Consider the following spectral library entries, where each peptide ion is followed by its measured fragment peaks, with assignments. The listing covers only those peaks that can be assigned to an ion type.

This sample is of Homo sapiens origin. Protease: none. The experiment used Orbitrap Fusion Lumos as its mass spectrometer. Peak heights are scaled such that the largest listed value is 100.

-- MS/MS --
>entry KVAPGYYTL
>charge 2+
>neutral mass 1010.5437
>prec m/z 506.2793
mass/charge,INTENSITY,Annotation
132.1024,31,y1
136.0762,83,Imm-Y
215.1397,9,y2-H2O
226.1192,8,int(APG)
233.1504,72,y2
299.2089,34,b3
318.1459,25,int(PGY)
453.2834,14,b5
481.2098,45,int(PGYY)
582.2587,15,int(PGYYT)
616.3479,94,b6
695.3409,22,y6-H2O
713.3534,32,y6
751.4160,26,a7
766.3806,10,y7-H2O
779.4118,100,b7
862.4486,23,b8-H2O
880.4601,62,b8
Chance of being right: 99%

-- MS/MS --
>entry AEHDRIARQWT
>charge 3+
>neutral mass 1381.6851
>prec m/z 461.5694
mass/charge,INTENSITY,Annotation
102.0553,3,y1-H2O
110.0717,4,Imm-H
120.0660,1,y1
159.0921,2,Imm-W
173.0928,8,a2
201.0876,4,b2
305.1417,1,b5 2+
582.8067,1,y9-H2O 2+
661.3436,1,y5
774.4288,2,y6
930.5291,8,y7
1045.5566,16,y8
1165.5941,4,y9-NH3
1182.6162,100,y9
1235.6423,7,a10
1263.6387,3,b10
1293.6473,11,y10-H2O
1311.6597,26,y10
1382.6965,32,precursor
Chance of being right: 99%